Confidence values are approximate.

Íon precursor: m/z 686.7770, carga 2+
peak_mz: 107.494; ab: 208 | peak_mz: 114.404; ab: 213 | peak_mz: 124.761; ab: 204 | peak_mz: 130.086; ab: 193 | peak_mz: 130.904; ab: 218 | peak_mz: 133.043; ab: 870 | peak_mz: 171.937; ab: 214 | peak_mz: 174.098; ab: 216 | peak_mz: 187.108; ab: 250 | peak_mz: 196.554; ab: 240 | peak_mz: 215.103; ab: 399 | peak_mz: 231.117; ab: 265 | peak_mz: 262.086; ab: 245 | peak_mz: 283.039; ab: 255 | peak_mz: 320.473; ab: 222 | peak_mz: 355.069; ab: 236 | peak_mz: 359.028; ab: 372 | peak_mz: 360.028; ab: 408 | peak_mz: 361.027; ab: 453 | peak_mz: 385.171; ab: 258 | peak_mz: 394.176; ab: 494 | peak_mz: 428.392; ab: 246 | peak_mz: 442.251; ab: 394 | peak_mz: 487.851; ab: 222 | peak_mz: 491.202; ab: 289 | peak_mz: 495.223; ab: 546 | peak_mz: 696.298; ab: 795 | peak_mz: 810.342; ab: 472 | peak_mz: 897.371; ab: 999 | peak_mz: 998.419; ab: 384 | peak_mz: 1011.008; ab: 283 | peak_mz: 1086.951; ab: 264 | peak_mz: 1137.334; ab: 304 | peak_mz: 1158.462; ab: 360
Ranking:
1. VDC[+57.0215]TSNSNTC[+57.0215]SK: 99%
PTMs: carbamidomethylation on C3 and carbamidomethylation on C10
Formula: C50H85N17O24S2
Mass error: -0.0 ppm
Intensity explained: 53%
Cleavages seen: 7 of 11
Assigned peaks: 897.37 -> y8; 133.04 -> imm C(cam); 696.30 -> y6; 495.22 -> y4; 394.18 -> y3; 810.34 -> y7; 215.10 -> b2; 998.42 -> y9; 1158.46 -> y10; 491.20 -> y9-NH3^2; 187.11 -> a2; 262.09 -> C[+57.0215]T internal; 130.09 -> y1-NH3

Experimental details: Species: Sparus aurata. Sample conditions: material: liver; trial: net handling; time: 45 days. Proteolysis: trypsin. Data acquired on Q Exactive.